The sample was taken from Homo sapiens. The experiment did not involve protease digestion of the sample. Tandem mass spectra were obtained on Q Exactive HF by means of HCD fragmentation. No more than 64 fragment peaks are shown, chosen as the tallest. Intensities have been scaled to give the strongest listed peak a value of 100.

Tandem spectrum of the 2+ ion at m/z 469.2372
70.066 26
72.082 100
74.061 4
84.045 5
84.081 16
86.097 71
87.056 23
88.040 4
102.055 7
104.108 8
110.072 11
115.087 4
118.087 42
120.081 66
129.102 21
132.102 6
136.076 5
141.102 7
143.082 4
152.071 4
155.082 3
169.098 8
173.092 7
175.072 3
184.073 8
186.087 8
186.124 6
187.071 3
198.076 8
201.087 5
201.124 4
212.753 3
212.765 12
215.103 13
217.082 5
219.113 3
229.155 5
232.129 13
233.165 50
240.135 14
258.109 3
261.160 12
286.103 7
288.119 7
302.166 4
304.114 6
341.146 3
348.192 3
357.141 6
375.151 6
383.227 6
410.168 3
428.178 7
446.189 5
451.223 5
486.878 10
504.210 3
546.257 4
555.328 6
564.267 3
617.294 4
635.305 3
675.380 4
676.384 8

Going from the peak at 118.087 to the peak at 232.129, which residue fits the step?
The peaks are 114.042 apart, matching asparagine (N) with residue mass 114.043.

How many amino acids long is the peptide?
The peptide has 9 residues.

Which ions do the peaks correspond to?
72.08	V immonium
86.10	L/I immonium
120.08	F immonium
233.17	a2
118.09	y1
87.06	N immonium
232.13	y2
215.10	y2-NH3
261.16	b2
186.09	internal-AN
288.12	internal-SEA
102.06	E immonium
173.09	internal-EA-CO
286.10	internal-SSE-H2O
375.15	internal-SSEA
304.11	internal-SSE
217.08	internal-SE
84.05	E-H2O immonium
201.09	internal-EA
201.12	internal-LS
115.09	internal-AA-CO
143.08	internal-AA
617.29	b6-H2O
546.26	b5-H2O
348.19	b3
635.31	b6
175.07	internal-SS
564.27	b5

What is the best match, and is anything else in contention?
FLSSEAANV
Confidence: 99%
Alternatives: none close

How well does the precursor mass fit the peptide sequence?
Theoretical m/z = 469.2349, thus error = +4.9 ppm.

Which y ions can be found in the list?
y1 and y2.

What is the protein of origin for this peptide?
Tumor necrosis factor alpha-induced protein 2 (TNFAIP2, Q03169), residues 320 to 328.